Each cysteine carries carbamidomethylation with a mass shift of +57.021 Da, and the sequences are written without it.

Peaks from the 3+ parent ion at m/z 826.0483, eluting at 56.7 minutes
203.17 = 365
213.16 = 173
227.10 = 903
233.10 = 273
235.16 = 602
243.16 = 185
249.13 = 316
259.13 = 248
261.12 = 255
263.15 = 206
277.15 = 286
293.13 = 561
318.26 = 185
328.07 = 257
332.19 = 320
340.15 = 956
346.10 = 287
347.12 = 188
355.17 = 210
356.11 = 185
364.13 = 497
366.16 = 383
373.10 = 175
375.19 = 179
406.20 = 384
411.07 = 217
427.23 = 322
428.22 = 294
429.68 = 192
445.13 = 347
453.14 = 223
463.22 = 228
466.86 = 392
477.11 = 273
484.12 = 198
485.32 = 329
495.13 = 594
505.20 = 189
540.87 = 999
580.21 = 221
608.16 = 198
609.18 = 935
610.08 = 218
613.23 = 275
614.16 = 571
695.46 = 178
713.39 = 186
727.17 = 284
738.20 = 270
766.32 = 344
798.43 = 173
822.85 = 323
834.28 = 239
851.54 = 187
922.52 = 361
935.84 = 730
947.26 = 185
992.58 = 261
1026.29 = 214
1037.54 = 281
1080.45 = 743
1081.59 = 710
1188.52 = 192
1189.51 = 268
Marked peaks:
a2 249.13
b2-18 259.13
b2 277.15
y4 406.20
b4-18 477.11
b4 495.13
y5 505.20
y10^2 540.87
b11^2 614.16
y10 1080.45
Putative IDs:
  LYMSVDMEGISGLPDDTFVDSGK, 90%
Chemical formula: C107H166N24O39S2 | Precursor error: +1.8 ppm | Matched intensity: 21% | Cleavages seen: 6 of 22 | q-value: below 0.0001 | Protein match: D-aminopeptidase (dppA, P26902) | Residues: 3-25 | Order not shown by the fragments: L1-Y2, M3-S4, V5-S11, G12-L13, P14-F18, D20-K23

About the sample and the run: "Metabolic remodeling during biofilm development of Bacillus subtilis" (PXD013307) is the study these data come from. The material is from Bacillus subtilis subsp. subtilis NCIB 3610 = ATCC 6051 = DSM 10. Sample details: strain: NCIB 3610; material: pellicle biofilm cells; time: 32 h. The digesting enzyme was trypsin. MS/MS fragmentation: HCD. Fragments were measured at unit resolution, so match them within 0.5 m/z.